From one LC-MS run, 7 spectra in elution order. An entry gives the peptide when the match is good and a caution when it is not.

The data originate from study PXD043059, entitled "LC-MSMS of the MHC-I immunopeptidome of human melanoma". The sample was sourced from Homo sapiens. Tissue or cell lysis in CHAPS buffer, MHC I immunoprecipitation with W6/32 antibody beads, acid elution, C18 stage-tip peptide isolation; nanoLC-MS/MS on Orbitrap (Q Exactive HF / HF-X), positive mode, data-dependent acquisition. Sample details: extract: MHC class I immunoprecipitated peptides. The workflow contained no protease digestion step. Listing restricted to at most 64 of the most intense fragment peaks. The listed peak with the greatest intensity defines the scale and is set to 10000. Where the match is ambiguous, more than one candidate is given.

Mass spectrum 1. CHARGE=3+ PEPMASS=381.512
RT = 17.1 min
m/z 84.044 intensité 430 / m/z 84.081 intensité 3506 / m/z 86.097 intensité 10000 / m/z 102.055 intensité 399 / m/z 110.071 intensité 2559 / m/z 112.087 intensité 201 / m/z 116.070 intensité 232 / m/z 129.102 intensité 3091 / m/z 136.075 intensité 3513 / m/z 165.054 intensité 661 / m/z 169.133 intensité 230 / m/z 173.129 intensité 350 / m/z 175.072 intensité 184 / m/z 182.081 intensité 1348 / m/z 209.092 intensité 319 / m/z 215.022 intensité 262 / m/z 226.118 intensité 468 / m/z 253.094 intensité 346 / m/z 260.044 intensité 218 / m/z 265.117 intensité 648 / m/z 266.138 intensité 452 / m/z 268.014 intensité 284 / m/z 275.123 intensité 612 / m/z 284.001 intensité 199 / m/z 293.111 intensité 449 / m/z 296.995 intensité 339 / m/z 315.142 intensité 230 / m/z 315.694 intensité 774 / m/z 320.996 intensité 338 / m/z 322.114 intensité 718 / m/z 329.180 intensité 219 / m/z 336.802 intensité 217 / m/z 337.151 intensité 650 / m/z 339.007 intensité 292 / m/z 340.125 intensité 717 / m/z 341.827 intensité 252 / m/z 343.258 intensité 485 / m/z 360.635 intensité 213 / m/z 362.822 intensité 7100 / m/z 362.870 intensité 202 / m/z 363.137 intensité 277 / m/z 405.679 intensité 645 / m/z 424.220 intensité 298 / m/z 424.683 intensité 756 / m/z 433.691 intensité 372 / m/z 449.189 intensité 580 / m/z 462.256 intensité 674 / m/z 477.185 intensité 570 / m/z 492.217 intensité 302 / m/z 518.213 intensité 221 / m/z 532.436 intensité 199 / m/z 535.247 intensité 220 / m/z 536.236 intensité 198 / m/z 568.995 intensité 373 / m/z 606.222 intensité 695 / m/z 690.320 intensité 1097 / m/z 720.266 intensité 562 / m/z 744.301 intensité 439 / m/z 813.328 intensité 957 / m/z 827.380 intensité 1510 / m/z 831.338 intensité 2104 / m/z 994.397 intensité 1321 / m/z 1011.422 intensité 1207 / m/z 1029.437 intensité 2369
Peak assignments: 340.13 [b3+], 477.19 [b4+], 606.22 [b5+], 720.27 [b6+], 360.64 [b6++], 424.68 [b7++], 1011.42 [b8+], 322.11 [b3-H2O+], 831.34 [b7-NH3+], 994.40 [b8-NH3+], 175.07 [a2+], 449.19 [a4+], 253.09 [int DH], 275.12 [int HH], 535.25 [int ENKY], 84.04 [immonium E-H2O], 84.08 [immonium K-NH3], 86.10 [immonium L/I], 102.06 [immonium E], 110.07 [immonium H], 136.08 [immonium Y]
Hits:
1. SDHHENKYL, probability 0.80
2. something unlisted, probability 0.20
Precursor neutral mass: 1141.514 Da

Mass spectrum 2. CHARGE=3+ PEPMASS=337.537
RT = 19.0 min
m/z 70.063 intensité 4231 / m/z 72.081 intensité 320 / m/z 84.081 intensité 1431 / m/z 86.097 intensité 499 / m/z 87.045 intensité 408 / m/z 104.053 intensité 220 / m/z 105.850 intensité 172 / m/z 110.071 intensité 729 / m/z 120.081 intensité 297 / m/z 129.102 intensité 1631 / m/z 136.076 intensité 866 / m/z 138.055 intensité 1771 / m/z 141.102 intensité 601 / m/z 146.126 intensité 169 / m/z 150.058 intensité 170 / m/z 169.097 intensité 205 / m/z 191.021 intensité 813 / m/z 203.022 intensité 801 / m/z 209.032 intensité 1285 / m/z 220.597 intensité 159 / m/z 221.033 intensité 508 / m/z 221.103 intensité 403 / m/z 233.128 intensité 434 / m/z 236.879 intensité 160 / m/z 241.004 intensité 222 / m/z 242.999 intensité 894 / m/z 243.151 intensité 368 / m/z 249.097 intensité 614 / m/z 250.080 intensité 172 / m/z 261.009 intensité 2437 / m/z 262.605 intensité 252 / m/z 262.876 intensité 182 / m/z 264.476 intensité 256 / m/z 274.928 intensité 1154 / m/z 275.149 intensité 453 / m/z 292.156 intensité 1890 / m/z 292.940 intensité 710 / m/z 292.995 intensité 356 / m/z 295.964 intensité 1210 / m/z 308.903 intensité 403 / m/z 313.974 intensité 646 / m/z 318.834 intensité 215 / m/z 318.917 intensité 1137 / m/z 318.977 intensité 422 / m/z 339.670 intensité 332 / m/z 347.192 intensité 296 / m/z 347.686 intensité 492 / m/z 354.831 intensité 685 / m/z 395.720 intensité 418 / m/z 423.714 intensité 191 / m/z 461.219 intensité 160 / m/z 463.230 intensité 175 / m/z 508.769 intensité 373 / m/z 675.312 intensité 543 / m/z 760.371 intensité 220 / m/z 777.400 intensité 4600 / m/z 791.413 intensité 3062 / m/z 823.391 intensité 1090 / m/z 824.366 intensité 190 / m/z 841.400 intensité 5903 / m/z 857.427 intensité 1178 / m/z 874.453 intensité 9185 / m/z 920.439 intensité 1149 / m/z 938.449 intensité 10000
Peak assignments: none
Hits: unassigned
Precursor neutral mass: 1009.589 Da

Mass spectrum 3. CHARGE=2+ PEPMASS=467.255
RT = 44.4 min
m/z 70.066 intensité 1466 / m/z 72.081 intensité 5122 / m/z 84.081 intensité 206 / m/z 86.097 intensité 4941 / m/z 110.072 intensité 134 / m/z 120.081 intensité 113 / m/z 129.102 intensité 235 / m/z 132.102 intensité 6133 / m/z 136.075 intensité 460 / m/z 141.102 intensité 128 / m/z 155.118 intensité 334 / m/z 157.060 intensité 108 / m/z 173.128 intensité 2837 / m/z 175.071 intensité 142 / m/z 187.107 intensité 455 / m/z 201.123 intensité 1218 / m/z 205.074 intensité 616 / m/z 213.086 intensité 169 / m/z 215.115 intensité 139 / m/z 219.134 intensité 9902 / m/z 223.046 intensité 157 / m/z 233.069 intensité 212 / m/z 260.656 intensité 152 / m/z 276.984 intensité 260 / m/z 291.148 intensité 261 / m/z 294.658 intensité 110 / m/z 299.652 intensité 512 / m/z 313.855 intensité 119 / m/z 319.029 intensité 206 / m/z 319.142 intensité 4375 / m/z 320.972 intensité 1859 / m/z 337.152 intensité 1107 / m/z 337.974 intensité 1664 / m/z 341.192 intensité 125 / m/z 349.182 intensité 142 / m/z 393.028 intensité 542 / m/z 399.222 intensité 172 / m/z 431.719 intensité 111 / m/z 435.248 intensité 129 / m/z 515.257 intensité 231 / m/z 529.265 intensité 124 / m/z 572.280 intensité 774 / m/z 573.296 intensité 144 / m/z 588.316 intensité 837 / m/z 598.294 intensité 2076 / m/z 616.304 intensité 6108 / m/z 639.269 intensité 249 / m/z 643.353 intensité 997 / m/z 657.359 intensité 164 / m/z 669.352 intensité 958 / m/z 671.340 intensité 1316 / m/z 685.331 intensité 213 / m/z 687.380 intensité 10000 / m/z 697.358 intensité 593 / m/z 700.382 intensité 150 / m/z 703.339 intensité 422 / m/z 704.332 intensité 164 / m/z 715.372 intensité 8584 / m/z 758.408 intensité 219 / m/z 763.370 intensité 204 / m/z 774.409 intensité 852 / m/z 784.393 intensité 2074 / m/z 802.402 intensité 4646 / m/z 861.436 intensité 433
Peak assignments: 132.10 [y1+], 219.13 [y2+], 341.19 [b3+], 515.26 [b5+], 616.30 [b6+], 715.37 [b7+], 802.40 [b8+], 201.12 [y2-H2O+], 598.29 [b6-H2O+], 299.65 [b6-H2O++], 697.36 [b7-H2O+], 349.18 [b7-H2O++], 784.39 [b8-H2O+], 687.38 [a7+], 774.41 [a8+], 157.06 [int SS-H2O], 175.07 [int SS], 187.11 [int VS], 70.07 [immonium P], 72.08 [immonium V], 86.10 [immonium L/I]
Hits:
1. SPRSSTVSL, probability 0.90
Monoisotopic mass: 932.4927 Da; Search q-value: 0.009; From protein: Bridge-like lipid transfer protein family member 3B (BLTP3B, A0JNW5); Species: Homo sapiens; Precursor neutral mass: 932.495 Da

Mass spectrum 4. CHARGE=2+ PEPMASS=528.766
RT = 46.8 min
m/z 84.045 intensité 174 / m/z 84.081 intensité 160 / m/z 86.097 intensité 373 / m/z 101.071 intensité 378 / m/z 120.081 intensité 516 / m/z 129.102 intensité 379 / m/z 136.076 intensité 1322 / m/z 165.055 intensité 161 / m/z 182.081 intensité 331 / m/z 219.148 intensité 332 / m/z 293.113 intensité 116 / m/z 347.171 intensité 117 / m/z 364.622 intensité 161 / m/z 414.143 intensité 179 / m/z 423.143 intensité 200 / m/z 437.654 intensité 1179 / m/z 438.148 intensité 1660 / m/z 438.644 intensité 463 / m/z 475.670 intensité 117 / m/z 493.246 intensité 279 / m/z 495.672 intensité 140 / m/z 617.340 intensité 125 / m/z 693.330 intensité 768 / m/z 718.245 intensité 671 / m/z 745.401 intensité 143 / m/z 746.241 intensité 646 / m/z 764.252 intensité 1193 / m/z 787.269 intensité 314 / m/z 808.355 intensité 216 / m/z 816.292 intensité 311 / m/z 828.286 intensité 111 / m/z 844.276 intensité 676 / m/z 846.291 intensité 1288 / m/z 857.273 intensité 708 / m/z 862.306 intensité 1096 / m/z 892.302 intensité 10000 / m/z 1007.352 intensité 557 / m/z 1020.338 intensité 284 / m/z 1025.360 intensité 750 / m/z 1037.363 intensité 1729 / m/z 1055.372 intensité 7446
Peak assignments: none
Hits: no reliable match
Precursor neutral mass: 1055.517 Da

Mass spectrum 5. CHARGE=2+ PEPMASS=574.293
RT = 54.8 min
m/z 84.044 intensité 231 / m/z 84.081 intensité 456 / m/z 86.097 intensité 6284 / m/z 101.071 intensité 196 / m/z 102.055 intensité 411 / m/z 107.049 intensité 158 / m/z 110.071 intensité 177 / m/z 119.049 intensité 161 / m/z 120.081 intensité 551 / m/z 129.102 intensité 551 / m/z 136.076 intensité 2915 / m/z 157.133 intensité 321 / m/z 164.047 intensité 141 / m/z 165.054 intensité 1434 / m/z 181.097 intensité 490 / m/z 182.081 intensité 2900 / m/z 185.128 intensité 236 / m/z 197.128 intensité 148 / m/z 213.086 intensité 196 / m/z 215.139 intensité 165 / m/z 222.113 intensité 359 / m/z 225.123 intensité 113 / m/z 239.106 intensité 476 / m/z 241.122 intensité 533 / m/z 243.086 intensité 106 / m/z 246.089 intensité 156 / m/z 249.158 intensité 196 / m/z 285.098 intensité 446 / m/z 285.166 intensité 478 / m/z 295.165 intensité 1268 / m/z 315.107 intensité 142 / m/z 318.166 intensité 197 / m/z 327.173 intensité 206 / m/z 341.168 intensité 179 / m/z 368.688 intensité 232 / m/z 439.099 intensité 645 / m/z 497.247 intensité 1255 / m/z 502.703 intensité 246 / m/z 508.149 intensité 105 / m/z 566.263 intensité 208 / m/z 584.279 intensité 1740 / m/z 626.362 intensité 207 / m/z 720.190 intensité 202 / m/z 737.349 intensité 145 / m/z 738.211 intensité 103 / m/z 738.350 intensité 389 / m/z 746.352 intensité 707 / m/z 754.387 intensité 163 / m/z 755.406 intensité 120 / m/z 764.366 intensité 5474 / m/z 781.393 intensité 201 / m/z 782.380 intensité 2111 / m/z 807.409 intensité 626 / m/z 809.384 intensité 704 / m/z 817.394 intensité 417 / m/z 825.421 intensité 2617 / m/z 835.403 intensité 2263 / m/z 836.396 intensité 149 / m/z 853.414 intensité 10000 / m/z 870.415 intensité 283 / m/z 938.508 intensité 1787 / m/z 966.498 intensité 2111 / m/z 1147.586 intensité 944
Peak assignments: 182.08 [y1+], 295.17 [y2+], 285.17 [b2+], 497.25 [b4+], 584.28 [b5+], 341.17 [b6++], 782.38 [b7+], 853.41 [b8+], 966.50 [b9+], 566.26 [b5-H2O+], 764.37 [b7-H2O+], 835.40 [b8-H2O+], 836.40 [b8-NH3+], 754.39 [a7+], 825.42 [a8+], 938.51 [a9+], 157.13 [int AL-CO], 185.13 [int AL], 213.09 [int PD], 84.04 [immonium Q-NH3], 86.10 [immonium L/I], 101.07 [immonium Q], 136.08 [immonium Y]
Hits:
1. RQPDSPTALY, probability 0.98
Monoisotopic mass: 1146.5669 Da; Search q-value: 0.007; From protein: Myb-binding protein 1A (MYBBP1A, Q9BQG0); Species: Homo sapiens; Precursor neutral mass: 1146.571 Da

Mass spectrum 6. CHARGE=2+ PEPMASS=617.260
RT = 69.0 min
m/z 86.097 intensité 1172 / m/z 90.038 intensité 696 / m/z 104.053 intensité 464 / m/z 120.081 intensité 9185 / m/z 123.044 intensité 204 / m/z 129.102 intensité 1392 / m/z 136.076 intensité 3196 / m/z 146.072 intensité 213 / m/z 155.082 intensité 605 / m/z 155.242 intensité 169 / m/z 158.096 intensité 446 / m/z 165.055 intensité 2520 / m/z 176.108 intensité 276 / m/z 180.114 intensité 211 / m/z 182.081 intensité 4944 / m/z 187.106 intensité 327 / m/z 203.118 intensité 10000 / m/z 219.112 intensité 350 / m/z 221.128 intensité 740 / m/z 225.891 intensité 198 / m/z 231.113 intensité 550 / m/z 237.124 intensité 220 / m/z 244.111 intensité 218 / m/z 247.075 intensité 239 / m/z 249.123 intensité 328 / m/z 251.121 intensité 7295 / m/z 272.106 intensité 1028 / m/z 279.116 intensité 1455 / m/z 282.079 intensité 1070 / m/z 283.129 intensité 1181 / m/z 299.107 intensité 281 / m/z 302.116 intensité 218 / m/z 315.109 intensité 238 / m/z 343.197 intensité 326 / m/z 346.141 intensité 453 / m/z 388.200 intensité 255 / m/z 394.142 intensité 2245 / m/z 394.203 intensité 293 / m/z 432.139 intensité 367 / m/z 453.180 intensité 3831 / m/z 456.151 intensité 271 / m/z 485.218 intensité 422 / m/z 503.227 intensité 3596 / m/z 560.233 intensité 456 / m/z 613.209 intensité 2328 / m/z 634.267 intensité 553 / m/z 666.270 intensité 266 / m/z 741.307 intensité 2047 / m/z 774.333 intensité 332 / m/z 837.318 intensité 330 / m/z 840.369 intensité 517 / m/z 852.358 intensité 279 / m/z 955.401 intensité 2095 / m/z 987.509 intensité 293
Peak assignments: none
Hits: no reliable match
Precursor neutral mass: 1232.505 Da

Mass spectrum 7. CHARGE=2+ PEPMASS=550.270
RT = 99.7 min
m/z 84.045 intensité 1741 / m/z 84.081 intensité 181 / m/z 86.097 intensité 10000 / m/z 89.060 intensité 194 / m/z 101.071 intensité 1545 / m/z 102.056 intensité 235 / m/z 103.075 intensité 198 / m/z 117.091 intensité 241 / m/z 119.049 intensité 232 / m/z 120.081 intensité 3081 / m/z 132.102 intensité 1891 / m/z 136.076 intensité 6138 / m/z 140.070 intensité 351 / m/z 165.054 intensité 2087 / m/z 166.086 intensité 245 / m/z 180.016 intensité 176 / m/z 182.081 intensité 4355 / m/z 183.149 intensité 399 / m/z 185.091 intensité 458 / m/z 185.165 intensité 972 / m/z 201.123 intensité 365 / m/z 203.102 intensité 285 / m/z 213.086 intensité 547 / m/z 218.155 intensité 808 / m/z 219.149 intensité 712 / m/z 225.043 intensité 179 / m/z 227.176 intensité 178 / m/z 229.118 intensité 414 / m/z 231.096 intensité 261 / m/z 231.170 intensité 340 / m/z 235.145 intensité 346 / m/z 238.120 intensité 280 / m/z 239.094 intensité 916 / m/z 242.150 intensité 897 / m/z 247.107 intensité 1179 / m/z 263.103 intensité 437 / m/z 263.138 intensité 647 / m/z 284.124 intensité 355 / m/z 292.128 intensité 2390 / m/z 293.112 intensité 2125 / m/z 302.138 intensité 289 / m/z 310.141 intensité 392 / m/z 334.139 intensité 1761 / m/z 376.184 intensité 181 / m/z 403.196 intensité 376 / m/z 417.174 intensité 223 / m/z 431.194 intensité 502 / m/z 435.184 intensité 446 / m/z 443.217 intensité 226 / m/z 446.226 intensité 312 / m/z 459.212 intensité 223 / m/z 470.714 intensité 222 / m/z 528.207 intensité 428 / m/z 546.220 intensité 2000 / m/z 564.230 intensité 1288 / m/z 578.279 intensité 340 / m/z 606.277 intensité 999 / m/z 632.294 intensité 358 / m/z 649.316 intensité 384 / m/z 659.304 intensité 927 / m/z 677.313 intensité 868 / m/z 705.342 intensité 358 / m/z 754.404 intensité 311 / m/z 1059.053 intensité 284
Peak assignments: 182.08 [y1+], 310.14 [y2+], 231.10 [b2+], 302.14 [b3+], 564.23 [b5+], 677.31 [b6+], 292.13 [y2-H2O+], 293.11 [y2-NH3+], 213.09 [b2-H2O+], 284.12 [b3-H2O+], 431.19 [b4-H2O+], 546.22 [b5-H2O+], 659.30 [b6-H2O+], 102.06 [a1+], 203.10 [a2+], 649.32 [a6+], 201.12 [int DI-CO], 227.18 [int IL], 229.12 [int DI], 242.15 [int LQ], 263.10 [int FD], 334.14 [int AFD], 376.18 [int FDI], 435.18 [int TAFD], 84.05 [immonium E-H2O], 86.10 [immonium L/I], 101.07 [immonium Q], 120.08 [immonium F], 136.08 [immonium Y]
Hits:
1. ETAFDILQY, probability 0.98
Monoisotopic mass: 1098.5233 Da; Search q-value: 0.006; From protein: Lactosylceramide alpha-2,3-sialyltransferase (ST3GAL5, Q9UNP4); Species: Homo sapiens; Precursor neutral mass: 1098.525 Da